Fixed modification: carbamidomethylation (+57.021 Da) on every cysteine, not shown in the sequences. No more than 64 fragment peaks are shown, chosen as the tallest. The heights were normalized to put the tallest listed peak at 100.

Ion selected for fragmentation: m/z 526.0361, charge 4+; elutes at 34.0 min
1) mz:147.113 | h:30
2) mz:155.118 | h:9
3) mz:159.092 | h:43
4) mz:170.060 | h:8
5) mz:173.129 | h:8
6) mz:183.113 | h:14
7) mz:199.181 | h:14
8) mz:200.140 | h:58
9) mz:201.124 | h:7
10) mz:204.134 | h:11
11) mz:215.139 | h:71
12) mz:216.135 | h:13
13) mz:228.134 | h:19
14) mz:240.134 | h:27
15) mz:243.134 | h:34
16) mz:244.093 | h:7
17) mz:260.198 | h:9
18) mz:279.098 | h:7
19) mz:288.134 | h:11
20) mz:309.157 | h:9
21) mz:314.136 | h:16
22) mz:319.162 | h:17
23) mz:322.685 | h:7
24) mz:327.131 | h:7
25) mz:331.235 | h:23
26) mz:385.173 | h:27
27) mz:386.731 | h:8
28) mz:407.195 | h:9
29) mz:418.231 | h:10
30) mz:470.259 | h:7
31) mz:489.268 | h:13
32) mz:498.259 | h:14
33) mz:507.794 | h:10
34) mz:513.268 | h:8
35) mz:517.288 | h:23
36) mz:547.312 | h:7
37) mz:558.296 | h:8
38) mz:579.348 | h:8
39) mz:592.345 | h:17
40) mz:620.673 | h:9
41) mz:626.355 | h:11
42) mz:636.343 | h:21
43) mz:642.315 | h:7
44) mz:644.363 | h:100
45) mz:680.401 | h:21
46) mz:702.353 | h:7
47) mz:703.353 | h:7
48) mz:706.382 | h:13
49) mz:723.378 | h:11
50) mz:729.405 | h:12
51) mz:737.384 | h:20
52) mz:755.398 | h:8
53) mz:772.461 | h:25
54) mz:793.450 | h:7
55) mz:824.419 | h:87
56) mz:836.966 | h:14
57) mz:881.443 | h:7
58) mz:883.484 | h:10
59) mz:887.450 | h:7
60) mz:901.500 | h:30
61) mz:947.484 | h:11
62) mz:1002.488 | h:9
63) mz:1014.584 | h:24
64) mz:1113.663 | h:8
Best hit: IEWSKNETVIEKPTDALK (99%)
Modifications: none
Monoisotopic mass: 2100.1103 Da
Bond coverage: 13 of 17
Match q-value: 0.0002
Explained peaks: 147.113 is y1, 159.092 is Imm-W, 173.129 is int. TV-CO, 183.113 is int. TV-H2O, 201.124 is int. TV, 215.139 is a2, 216.135 is int. SK, 243.134 is b2, 244.093 is int. NE, 260.198 is y2, 314.136 is int. PTD, 322.685 is y6^2, 331.235 is y3, 385.173 is int. PTDA, 386.731 is y7^2, 498.259 is int. PTDAL, 507.794 is y9^2, 547.312 is y5, 626.355 is y6-H2O, 644.363 is y6, 729.405 is y13^2, 772.461 is y7, 793.450 is y14^2, 836.966 is y15^2, 883.484 is y8-H2O, 901.500 is y8, 1014.584 is y9, 1113.663 is y10

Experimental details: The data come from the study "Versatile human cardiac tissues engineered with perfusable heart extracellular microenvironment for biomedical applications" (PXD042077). Origin (species): Sus scrofa domesticus. Porcine hearts decellularized and processed to ECM hydrogel; bottom-up proteomics digestion; LC-MS/MS on Q Exactive HF. Experimental condition: material: decellularized heart extracellular matrix hydrogel. The sample was digested using trypsin. Instrument and fragmentation method: Q Exactive HF, HCD.